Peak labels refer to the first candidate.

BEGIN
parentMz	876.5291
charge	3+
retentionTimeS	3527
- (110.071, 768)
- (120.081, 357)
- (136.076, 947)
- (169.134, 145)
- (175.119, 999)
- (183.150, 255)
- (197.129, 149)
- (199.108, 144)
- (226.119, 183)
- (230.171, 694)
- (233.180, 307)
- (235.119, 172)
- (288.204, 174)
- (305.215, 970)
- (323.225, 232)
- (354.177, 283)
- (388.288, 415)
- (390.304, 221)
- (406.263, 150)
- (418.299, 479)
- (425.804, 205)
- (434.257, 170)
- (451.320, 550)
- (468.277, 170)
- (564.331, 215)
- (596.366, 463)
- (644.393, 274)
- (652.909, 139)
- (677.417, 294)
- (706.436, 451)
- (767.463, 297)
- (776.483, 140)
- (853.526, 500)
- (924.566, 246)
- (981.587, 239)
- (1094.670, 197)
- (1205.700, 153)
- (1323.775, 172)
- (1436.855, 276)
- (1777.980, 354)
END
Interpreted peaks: 175.119 [y1], 288.204 [y2], 853.526 [y7], 981.587 [y8], 1094.670 [y9], 1323.775 [y11], 1436.855 [y12], 1777.980 [y15], 418.299 [b1], 425.804 [b2^2], 596.366 [b5^2], 652.909 [b6^2], 767.463 [b8^2], 1205.700 [y10-NH3], 644.393 [b6-NH3^2], 390.304 [a1], 354.177 [int QPQ], 305.215 [intact tag]
Best match: (+304.21)-LK(+304.21)PEDITQIQPQQLVLR (99%)
Error: -0.5 ppm; Explained intensity: 47%; Bonds covered: 9 of 16; Measured neutral mass: 2626.565 Da

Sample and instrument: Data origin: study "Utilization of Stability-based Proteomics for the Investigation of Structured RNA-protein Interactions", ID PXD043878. Sample species: Homo sapiens. Sample conditions: strain: LNCaP; material: nuclear lysate. Protein digestion was performed with trypsin. Spectra were acquired by HCD fragmentation; the instrument was Orbitrap Exploris 480.